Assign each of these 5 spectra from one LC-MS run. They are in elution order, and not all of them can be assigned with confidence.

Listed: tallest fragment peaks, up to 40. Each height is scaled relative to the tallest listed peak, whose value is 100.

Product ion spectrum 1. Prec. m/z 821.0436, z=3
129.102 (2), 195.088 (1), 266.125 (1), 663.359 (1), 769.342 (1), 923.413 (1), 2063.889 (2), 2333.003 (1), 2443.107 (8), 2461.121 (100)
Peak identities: 129.102 a2, 663.359 b7, 769.342 y7-NH3, 923.413 y8, 2063.889 y19, 2461.121 precursor
First choice: GVLQGHAVQETDDTSHQEAACHK (prob. 60%)

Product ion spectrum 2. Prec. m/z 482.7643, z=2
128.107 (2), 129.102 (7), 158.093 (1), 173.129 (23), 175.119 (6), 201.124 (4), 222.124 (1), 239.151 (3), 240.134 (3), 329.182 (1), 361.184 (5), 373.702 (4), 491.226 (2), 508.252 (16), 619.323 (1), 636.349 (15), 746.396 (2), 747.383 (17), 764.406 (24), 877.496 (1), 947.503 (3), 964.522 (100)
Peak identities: 158.093 y1-NH3, 173.129 a2, 175.119 y1, 201.124 b2, 329.182 b3, 361.184 y3, 373.702 y6-H2O(2+), 491.226 y4-NH3, 508.252 y4, 619.323 y5-NH3, 636.349 y5, 746.396 y6-H2O, 747.383 y6-NH3, 764.406 y6, 877.496 y7, 964.522 precursor
First choice: SIQKFGER (prob. 98%)
Mass error: +0.3 ppm
Intensity explained: 92%
Cleavage: one end was not made by the enzyme

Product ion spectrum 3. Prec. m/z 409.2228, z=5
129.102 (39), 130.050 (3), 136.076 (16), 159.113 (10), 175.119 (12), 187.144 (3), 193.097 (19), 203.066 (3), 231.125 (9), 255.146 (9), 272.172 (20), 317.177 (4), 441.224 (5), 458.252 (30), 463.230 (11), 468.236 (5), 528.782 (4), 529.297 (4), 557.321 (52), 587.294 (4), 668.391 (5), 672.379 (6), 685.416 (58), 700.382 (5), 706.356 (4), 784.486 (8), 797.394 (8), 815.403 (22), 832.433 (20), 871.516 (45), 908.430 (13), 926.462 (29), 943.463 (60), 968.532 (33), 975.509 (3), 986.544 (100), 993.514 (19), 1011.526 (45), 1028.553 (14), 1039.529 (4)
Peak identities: 136.076 imm(Y), 175.119 y1, 193.097 a2, 203.066 internal DS, 255.146 y2-NH3, 272.172 y2, 441.224 y3-NH3, 458.252 y3, 463.230 b8-H2O(2+), 468.236 b4-H2O, 528.782 b9(2+), 557.321 y4, 587.294 b5, 668.391 y5-NH3, 672.379 a6, 685.416 y5, 700.382 b6, 784.486 y6, 797.394 b7-H2O, 815.403 b7, 871.516 y7, 943.463 b8, 968.532 y8-H2O, 986.544 y8, 1039.529 b9-NH3
First choice: GYKHTLN(deam)QIDSVKVWPR (prob. 98%)
Mass error: +1.5 ppm
Intensity explained: 71%

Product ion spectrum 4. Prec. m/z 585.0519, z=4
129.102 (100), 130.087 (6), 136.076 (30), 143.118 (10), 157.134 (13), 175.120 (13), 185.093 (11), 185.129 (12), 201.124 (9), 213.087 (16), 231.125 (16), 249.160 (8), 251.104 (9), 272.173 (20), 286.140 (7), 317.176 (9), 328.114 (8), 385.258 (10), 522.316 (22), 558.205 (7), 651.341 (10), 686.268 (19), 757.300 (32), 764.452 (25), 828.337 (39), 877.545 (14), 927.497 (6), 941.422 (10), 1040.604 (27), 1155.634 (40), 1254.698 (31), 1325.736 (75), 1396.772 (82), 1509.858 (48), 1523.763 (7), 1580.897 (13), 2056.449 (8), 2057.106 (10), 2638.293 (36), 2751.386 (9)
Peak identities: 136.076 imm(Y), 157.134 internal AL-CO, 175.120 y1, 185.093 a2, 185.129 internal AL, 213.087 b2, 272.173 y2, 286.140 internal AVD, 328.114 b3, 385.258 y3, 522.316 y4, 558.205 b5, 686.268 b6, 757.300 b7, 764.452 y6, 828.337 b8, 877.545 y7, 941.422 b9, 1040.604 y8, 1155.634 y9, 1254.698 y10, 1325.736 y11, 1396.772 y12, 1509.858 y13, 1580.897 y14
First choice: DPDTEQAALAAVDYINKHLPR (prob. 95%); else PDDTEQAALAAVDYINKHLPR (prob. 5%)
Mass error: +1.0 ppm
Intensity explained: 71%
Cleavage: one end was not made by the enzyme

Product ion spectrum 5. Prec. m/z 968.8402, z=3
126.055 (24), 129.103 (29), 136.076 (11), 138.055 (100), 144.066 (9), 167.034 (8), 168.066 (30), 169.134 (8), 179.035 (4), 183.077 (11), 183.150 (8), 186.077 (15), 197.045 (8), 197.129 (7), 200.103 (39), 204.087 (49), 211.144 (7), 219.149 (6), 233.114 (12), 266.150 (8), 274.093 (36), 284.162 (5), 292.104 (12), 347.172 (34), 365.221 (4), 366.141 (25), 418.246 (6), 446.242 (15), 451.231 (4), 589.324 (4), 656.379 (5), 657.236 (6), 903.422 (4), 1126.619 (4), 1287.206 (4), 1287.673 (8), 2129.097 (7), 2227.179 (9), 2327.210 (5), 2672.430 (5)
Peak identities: 183.077 b2-NH3, 200.103 b2, 233.114 y2, 266.150 internal PVS-H2O, 284.162 internal PVS, 347.172 b3, 418.246 a4, 446.242 b4, 589.324 y5, 656.379 b6, 2227.179 b22-H2O, 2672.430 b26
First choice: AQFVPLPVSVSVEFAVAATDCIAKEVVD (prob. 60%)

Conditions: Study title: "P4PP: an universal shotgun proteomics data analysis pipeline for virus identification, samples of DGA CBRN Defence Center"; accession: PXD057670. Culture supernatant lysed in LDS buffer with beta-mercaptoethanol, heated, sonicated, bead-disrupted; proteins bound to Sera-Mag beads (SP3), ethanol-washed, on-bead trypsin digestion 15 min at 50°C; LC-MS/MS on Q Exactive. Digestion of the proteins employed trypsin. The instrument used was Q Exactive.